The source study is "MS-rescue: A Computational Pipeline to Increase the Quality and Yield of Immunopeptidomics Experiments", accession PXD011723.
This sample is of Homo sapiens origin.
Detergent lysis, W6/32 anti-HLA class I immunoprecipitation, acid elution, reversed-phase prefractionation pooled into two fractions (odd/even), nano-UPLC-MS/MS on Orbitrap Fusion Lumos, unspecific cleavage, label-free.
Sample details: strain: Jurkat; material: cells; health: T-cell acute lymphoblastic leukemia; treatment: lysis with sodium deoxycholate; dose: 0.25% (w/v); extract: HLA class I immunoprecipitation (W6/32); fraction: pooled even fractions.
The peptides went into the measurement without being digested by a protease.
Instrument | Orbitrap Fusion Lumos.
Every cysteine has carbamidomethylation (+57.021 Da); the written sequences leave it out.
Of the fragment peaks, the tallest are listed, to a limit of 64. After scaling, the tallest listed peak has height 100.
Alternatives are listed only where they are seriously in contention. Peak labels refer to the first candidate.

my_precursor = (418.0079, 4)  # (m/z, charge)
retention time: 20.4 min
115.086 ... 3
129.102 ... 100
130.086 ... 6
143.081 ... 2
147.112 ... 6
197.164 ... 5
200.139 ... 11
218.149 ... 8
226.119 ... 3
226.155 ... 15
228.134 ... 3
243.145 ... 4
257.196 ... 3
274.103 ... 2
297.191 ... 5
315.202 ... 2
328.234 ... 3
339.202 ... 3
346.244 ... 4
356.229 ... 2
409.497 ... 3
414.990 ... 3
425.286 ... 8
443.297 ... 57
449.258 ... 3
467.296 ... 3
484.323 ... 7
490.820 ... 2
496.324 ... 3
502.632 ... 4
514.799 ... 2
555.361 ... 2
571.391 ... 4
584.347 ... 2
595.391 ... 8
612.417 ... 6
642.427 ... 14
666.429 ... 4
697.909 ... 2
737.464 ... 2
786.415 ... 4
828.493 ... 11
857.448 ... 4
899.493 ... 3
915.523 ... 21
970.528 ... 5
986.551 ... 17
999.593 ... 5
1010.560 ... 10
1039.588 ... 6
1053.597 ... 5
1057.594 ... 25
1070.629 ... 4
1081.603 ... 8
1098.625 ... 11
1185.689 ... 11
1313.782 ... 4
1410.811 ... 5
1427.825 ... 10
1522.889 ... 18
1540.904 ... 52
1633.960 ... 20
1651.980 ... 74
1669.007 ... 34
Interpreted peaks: 147.112 -> y1, 218.149 -> y2, 346.244 -> y3, 443.297 -> y4, 571.391 -> y5, 642.427 -> y6, 828.493 -> y8, 915.523 -> y9, 986.551 -> y10, 1057.594 -> y11, 1185.689 -> y12, 1313.782 -> y13, 1427.825 -> y14, 1540.904 -> y15, 356.229 -> b3, 484.323 -> b4, 612.417 -> b5, 1098.625 -> b11, 1522.889 -> b15, 129.102 -> y1-H2O, 130.086 -> y1-NH3, 200.139 -> y2-H2O, 425.286 -> y4-H2O, 449.258 -> y9-H2O²⁺, 1039.588 -> y11-H2O, 584.347 -> y12-H2O²⁺, 1410.811 -> y14-NH3, 339.202 -> b3-NH3, 467.296 -> b4-NH3, 595.391 -> b5-NH3, 666.429 -> b6-NH3, 737.464 -> b7-NH3, 1010.560 -> b10-NH3, 1081.603 -> b11-NH3, 328.234 -> a3, 1070.629 -> a11, 1669.007 -> parent, 115.086 -> internal AA-CO, 143.081 -> internal AA, 226.155 -> internal KP, 228.134 -> internal LN, 243.145 -> internal NK, 257.196 -> internal KK, 274.103 -> internal SGE, 297.191 -> internal AKP
Putative IDs:
* KLNKKAASGEAKPKAK (99%)
PTMs: none
Formula: C73H133N23O21
Calculated monoisotopic mass: 1668.0046 Da
Mass error: -1.3 ppm
Observed mass: 1668.002 Da